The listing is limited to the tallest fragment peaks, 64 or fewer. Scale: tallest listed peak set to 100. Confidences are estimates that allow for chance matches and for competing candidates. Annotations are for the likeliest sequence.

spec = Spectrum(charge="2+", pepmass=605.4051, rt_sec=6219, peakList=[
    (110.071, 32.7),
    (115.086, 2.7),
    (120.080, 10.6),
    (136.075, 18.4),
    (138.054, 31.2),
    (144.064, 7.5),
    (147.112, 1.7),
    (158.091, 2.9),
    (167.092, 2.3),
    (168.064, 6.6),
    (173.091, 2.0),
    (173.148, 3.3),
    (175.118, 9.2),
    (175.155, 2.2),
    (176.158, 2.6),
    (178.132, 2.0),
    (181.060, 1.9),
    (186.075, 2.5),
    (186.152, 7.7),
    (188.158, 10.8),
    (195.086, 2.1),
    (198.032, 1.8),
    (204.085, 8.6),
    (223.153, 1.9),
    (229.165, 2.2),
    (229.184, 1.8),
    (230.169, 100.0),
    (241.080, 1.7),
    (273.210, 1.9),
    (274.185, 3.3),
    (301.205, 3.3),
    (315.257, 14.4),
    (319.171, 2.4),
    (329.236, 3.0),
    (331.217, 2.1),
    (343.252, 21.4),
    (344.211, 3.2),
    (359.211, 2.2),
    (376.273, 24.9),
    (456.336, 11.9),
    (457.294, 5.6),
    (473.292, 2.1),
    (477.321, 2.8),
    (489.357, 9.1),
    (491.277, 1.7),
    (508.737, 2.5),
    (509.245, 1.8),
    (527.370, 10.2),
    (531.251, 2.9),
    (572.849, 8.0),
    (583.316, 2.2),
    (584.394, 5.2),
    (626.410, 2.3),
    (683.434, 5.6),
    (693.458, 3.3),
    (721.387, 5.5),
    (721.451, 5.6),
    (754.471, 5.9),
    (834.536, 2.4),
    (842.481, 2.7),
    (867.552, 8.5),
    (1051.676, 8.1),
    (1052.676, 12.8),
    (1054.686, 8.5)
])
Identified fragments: 376.273 is y1 +K(+229.16); 489.357 is y2 +L; 626.410 is y3 +H; 683.434 is y4 +G; 754.471 is y5 +A; 867.552 is y6 +L; 343.252 is b1 +(+229.16)-L; 456.336 is b2 +L; 527.370 is b3 +A; 584.394 is b4 +G; 721.451 is b5 +H; 834.536 is b6 +L; 315.257 is a1; 693.458 is a5; 110.071 is imm H; 230.169 is whole tag
Possible peptides:
1. (+229.16)-LLAGHLK(+229.16): 0.99
Error: -4.5 ppm
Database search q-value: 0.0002
Measured neutral mass: 1208.796 Da
Residues whose order the peaks leave open: none

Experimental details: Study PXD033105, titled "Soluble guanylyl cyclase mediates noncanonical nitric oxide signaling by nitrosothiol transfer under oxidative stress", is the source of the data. The study covers Mus musculus and Rattus norvegicus. The peptides result from digestion with trypsin. The experiment used Q Exactive HF as its mass spectrometer.